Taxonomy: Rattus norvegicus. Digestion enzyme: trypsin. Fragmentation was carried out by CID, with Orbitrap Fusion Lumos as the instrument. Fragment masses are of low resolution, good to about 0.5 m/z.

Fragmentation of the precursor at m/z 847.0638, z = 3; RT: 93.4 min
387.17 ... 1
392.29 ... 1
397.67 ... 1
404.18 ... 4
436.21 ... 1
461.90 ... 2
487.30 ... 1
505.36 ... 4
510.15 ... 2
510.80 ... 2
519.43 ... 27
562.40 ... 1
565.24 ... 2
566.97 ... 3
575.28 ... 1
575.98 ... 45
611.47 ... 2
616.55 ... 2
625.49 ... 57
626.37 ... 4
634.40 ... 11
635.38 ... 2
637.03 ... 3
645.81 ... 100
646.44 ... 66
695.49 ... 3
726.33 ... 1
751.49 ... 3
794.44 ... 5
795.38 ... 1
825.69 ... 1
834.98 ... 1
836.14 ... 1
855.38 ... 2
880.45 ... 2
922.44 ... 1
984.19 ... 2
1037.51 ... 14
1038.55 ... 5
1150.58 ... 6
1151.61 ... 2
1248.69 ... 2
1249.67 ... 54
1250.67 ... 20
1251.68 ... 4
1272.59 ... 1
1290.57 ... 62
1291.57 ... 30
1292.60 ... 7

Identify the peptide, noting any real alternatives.
(tmtpro)-SLEC(cam)QDLVPPSEEWETC(cam)R
ID confidence: 0.99

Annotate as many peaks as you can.
y(10) (1290.57), y(10)^2 (645.81), y(11)^2 (695.49), b(2) (505.36), b(3) (634.40), b(4) (794.44), b(6) (1037.51), b(6)^2 (519.43), b(7) (1150.58), b(7)^2 (575.98), b(8) (1249.67), b(8)^2 (625.49), b(3)+i (635.38), b(4)+i (795.38), b(6)+i (1038.55), b(7)+i (1151.61), b(8)+i (1250.67), y(10)+i (1291.57)